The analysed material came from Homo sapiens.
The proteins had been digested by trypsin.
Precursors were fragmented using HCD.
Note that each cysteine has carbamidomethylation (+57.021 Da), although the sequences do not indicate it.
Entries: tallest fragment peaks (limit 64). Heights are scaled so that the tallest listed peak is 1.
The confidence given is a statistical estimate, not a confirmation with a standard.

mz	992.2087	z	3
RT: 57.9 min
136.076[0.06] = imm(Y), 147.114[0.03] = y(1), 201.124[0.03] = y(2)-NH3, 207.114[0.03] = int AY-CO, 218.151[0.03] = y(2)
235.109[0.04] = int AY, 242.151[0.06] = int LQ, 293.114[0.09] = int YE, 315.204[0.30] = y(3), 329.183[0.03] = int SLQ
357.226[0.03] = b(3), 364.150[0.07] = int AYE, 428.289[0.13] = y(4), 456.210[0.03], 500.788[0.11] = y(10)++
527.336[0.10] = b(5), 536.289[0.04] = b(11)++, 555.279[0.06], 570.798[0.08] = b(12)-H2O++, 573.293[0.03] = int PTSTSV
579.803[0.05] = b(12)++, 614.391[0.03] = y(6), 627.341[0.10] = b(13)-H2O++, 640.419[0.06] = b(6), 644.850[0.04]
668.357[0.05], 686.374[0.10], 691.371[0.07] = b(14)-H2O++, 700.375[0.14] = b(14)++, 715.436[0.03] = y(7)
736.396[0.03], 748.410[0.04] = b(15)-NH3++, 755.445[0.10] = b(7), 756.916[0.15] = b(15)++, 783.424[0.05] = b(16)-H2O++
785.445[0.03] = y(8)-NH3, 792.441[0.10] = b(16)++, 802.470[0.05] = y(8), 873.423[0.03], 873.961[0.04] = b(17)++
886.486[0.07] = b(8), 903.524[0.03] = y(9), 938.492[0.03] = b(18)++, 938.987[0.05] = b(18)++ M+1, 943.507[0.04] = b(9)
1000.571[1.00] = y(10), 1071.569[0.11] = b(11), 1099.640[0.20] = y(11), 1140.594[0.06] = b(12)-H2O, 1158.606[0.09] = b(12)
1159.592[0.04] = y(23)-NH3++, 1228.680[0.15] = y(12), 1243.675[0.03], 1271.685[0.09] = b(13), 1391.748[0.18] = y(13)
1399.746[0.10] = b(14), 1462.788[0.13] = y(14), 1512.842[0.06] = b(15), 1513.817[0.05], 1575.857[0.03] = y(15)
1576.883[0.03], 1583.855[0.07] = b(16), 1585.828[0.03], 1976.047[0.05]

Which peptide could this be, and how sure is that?
#1 RTVGILDMGGASLQIAYEVPTSTSVLPAK (99%)